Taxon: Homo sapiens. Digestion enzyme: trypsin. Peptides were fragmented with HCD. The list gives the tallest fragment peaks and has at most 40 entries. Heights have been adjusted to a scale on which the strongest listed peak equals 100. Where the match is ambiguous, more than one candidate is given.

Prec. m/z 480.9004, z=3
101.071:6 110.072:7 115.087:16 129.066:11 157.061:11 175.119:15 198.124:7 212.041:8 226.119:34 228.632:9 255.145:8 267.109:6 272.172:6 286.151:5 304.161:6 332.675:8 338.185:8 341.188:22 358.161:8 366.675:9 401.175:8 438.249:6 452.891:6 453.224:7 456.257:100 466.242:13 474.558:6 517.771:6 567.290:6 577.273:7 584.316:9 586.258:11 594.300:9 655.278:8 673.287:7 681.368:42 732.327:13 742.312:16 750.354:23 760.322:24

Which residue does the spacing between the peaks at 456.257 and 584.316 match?
That is a gap of 128.059, so it matches glutamine (Q) (residue mass 128.059).

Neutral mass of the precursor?
The m/z less the proton mass (1.00728), all multiplied by 3, is 1439.679 Da.

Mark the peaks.
101.071 = Q immonium, 175.119 = y1, 198.124 = int PQ-28, 226.119 = int PQ, 228.632 = y4^2, 255.145 = y2-17, 272.172 = y2, 286.151 = b2, 332.675 = y6-17^2, 341.188 = y6^2, 401.175 = b3, 438.249 = y4-18, 456.257 = y4, 567.290 = y5-17, 584.316 = y5, 586.258 = b5, 655.278 = b6-18, 673.287 = b6, 681.368 = y6, 732.327 = a7, 742.312 = b7-18, 760.322 = b7

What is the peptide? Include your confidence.
ERDGQSSPQPSPR 0.99

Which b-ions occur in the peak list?
b2, b3, b5, b6 and b7.

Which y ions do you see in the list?
y1, y2, y4, y5 and y6.

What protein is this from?
F-actin-uncapping protein LRRC16A (CARMIL1, Q5VZK9), residues 1309 to 1321.